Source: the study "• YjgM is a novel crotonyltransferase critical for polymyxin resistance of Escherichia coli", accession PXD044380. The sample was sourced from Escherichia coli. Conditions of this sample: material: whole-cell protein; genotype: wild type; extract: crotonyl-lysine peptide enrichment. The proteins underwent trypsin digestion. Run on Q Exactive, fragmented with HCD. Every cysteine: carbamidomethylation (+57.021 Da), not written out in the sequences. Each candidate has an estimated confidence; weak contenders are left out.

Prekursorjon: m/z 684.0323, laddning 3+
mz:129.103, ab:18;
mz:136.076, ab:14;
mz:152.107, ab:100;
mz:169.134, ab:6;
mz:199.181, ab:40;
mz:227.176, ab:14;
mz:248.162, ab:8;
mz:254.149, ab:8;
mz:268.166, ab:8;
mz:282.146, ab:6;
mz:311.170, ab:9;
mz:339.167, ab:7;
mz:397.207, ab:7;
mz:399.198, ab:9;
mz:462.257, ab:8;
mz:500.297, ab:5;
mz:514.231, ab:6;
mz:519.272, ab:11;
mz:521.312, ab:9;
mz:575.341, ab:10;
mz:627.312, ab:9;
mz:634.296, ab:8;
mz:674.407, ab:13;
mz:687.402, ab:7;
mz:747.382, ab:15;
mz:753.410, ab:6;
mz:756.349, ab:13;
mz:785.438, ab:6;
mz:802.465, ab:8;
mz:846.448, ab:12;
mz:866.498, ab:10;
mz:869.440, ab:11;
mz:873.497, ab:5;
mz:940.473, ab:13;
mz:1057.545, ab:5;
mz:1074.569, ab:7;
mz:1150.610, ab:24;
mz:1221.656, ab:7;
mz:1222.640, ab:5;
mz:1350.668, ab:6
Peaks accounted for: y3+ +HDK = 399.198, y4+ +D = 514.231, y5+ +L = 627.312, y6+ +E = 756.349, y7+ +I = 869.440, y8+ +A = 940.473, y10+ +PL = 1150.610, y11+ +A = 1221.656, y12+ +E = 1350.668, b2+ +II = 227.176, y1-H2O+ = 129.103, a2+ = 199.181, internal GGK(+68.03) = 311.170, internal K(+68.03)EA = 397.207, imm Y = 136.076
Proposed peptide: IIYGGK(+68.03)EAPLAIELDHDK
Estimated confidence: 0.90
PTMs: crotonylation on K6
Elemental formula: C94H148N22O29
Theoretical neutral mass: 2049.0783 Da
Error: -1.6 ppm
Explained intensity: 41%
Backbone bonds with an ion: 10 of 17
Precursor neutral mass: 2049.075 Da
Stretches of unproven order: Y3-K6, P9-L10, H16-K18